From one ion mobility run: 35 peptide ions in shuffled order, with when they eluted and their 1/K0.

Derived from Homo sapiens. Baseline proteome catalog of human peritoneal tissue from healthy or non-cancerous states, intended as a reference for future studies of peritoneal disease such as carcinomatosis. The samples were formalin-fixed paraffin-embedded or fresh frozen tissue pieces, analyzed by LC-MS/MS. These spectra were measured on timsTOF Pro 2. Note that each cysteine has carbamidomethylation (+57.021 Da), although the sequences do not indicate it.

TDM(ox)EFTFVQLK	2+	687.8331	57.6	0.988
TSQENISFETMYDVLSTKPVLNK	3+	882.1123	73.5	1.003
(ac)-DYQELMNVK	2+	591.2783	57.2	0.917
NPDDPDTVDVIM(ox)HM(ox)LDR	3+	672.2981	50.2	0.938
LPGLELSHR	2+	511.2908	24.5	0.865
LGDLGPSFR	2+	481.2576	35.5	0.807
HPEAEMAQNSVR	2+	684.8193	7.5	0.942
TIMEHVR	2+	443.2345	8.4	0.797
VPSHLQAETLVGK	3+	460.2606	24.1	0.726
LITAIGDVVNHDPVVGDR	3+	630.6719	51.9	0.842
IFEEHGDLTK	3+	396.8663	16.7	0.746
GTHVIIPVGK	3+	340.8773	18.0	0.717
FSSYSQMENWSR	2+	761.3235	43.1	0.982
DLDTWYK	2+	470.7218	43.8	0.794
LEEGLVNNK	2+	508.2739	15.3	0.852
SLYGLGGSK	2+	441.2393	25.6	0.784
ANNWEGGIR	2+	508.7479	21.7	0.813
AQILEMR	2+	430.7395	27.0	0.768
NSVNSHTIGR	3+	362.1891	5.3	0.712
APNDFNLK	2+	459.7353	22.5	0.800
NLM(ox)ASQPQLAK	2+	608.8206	16.6	0.935
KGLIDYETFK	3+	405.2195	39.0	0.761
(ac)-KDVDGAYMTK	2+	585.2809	19.9	0.898
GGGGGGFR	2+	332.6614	3.9	0.678
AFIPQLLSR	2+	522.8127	59.1	0.860
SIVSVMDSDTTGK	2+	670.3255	39.0	0.956
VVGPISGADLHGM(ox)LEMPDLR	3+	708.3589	60.8	0.944
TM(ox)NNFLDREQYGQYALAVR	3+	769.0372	51.7	0.932
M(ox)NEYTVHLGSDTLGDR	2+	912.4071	34.8	1.080
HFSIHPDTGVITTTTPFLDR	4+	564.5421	54.2	0.882
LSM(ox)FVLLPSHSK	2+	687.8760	40.3	1.006
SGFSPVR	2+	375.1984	14.0	0.709
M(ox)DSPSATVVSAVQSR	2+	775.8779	33.9	1.025
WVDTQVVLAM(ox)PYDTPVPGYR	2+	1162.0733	64.8	1.231
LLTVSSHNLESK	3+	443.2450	20.3	0.737